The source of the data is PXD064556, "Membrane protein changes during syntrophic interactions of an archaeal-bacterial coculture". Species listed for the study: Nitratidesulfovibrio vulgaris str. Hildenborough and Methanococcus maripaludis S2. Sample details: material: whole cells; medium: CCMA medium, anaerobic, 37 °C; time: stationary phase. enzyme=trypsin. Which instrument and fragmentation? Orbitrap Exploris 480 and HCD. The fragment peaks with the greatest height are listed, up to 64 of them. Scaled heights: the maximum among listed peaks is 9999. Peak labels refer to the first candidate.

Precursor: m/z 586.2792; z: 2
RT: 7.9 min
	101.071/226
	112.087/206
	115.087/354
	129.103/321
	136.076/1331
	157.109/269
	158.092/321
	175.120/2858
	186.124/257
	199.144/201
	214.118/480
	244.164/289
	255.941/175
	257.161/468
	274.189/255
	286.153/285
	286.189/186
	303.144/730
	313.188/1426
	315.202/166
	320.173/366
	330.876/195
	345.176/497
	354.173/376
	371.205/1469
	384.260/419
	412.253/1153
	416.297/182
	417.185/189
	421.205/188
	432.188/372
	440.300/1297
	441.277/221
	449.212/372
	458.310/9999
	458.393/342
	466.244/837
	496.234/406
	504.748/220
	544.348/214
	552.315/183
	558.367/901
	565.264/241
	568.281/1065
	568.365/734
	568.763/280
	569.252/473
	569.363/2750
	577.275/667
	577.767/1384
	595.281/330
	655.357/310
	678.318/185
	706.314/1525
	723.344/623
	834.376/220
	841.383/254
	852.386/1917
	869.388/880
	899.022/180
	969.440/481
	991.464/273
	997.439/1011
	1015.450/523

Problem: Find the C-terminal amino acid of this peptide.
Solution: That is arginine (R).

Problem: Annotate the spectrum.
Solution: 101.071 -> imm(Q); 112.087 -> imm(R-NH3); 136.076 -> imm(Y); 157.109 -> y_1-H2O; 158.092 -> y_1-NH3; 175.120 -> y_1; 286.153 -> y_2-NH3; 303.144 -> b_2-NH3; 320.173 -> b_2; 432.188 -> b_3-NH3; 449.212 -> b_3; 466.244 -> y_3; 496.234 -> y_7-NH3^2+; 504.748 -> y_7^2+; 577.275 -> b_4; 577.767 -> precursor-NH3^2+; 595.281 -> y_4; 678.318 -> a_5; 706.314 -> b_5; 723.344 -> y_5; 834.376 -> y_6-H2O; 841.383 -> a_6; 852.386 -> y_6; 869.388 -> b_6; 969.440 -> a_7; 991.464 -> y_7-NH3; 997.439 -> b_7

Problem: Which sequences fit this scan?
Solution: YREQEYQR
Estimated probability: 99%

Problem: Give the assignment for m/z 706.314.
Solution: That peak, m/z 706.314, is b_5: the first 5 residues (YREQE), charge 1+.

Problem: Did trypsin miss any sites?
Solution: No cut occurred after R2, so the count is 1.